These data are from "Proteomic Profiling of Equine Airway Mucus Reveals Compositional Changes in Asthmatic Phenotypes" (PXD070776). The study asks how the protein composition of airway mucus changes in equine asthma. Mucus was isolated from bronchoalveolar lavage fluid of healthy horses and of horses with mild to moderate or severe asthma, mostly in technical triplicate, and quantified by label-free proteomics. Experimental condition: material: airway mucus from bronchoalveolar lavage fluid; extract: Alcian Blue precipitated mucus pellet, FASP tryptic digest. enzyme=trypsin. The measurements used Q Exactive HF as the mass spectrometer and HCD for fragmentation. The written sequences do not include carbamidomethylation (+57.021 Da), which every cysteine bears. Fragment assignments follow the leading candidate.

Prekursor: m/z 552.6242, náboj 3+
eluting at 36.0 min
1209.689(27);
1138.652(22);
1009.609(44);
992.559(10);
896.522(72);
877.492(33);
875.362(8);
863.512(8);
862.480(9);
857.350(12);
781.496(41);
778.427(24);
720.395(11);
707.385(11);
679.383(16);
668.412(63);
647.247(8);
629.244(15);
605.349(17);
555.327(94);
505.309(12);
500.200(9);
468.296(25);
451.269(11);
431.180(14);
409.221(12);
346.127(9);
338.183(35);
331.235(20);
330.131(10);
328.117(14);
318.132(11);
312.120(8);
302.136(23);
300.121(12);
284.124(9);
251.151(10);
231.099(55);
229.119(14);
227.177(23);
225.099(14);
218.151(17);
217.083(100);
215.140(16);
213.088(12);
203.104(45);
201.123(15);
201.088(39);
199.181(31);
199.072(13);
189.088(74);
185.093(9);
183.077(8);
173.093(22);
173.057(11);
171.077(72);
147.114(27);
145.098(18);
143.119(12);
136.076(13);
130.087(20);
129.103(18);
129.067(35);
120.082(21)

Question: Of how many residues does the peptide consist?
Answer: 15 residues long.

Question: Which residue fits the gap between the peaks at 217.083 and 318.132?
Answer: The gap is 101.049, which matches threonine (T), residue mass 101.048.

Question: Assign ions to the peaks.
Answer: y1-18 = 129.103; y1-17 = 130.087; y1 = 147.114; internal-EA-28 = 173.093; internal-EA-18 = 183.077; a2 = 189.088; b2-18 = 199.072; internal-LI-28 = 199.181; internal-EA = 201.088; y2-17 = 201.123; internal-TE-28 = 203.104; internal-TE-18 = 213.088; b2 = 217.083; y2 = 218.151; internal-SH = 225.099; internal-LI = 227.177; internal-LD = 229.119; internal-TE = 231.099; internal-HL = 251.151; internal-TEA-18 = 284.124; b3-18 = 300.121; internal-TEA = 302.136; internal-EAE-18 = 312.120; b3 = 318.132; internal-DTE-18 = 328.117; internal-EAE = 330.131; y3 = 331.235; internal-ISH = 338.183; internal-DTE = 346.127; internal-SHLA = 409.221; internal-TEAE = 431.180; y4-17 = 451.269; y4 = 468.296; b5-18 = 500.200; y9(2+) = 505.309; y5 = 555.327; y11(2+) = 605.349; b6-18 = 629.244; y6 = 668.412; y13(2+) = 720.395; y7 = 781.496; b8-18 = 857.350; b8 = 875.362; y8 = 896.522; y9 = 1009.609; y10 = 1138.652; y11 = 1209.689

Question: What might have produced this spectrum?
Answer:
- TDTEAELDLISHLAK (confidence 0.99)